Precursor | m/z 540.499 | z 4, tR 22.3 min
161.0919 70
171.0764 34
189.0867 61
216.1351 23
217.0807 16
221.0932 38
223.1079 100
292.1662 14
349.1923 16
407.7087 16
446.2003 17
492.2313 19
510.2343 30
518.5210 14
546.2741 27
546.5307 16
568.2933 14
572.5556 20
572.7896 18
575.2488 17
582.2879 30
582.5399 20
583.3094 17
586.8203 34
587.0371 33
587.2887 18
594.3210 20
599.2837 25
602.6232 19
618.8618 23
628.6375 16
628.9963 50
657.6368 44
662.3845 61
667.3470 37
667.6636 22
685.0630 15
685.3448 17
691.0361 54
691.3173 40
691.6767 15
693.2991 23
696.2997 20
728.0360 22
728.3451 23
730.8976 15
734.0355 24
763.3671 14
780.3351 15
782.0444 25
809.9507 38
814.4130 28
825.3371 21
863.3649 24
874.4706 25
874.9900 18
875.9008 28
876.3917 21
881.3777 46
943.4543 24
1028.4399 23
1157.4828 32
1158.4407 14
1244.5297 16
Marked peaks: 221.0932: y2 +MA; 349.1923: y3 +K; 599.2837: y5 +SY; 814.4130: y7 +SK; 407.7087: y7(2+); 943.4543: y8 +E; 657.6368: y17(3+); 691.3173: y18(3+) +T; 189.0867: b2 +ST; 881.3777: b8; 587.2887: y10-H2O(2+); 171.0764: b2-H2O; 863.3649: b8-H2O; 161.0919: a2; 510.2343: internal SYKM
Candidate sequences:
1) STSYNRGDSTFESKSYKMA (confidence 0.90)
Mods: none; Formula: C91H139N25O34S; Share of listed intensity explained: 30%; Bonds covered: 8 of 18; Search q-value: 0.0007; Protein match: Fibrinogen alpha chain (FGA, P02671); Location: 586-604; Taxon: Homo sapiens; Precursor neutral mass: 2157.967 Da; Order taken from the database: S3-D8, S9-F11, S13-K14, S15-Y16, M18-A19

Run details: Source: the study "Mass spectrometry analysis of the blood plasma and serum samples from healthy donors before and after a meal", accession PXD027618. Sample: Homo sapiens. Serum mixed with guanidine hydrochloride; peptides separated from proteins by 10 kDa ultrafiltration; desalted on C18 SPE; nano-LC-MS/MS on Q Exactive HF, label-free. Sample conditions: material: blood serum; clinical group: healthy; extract: endogenous peptides (below 10 kDa ultrafiltrate, C18 desalted). Sample preparation did not include digestion with a protease. Measured on Q Exactive HF.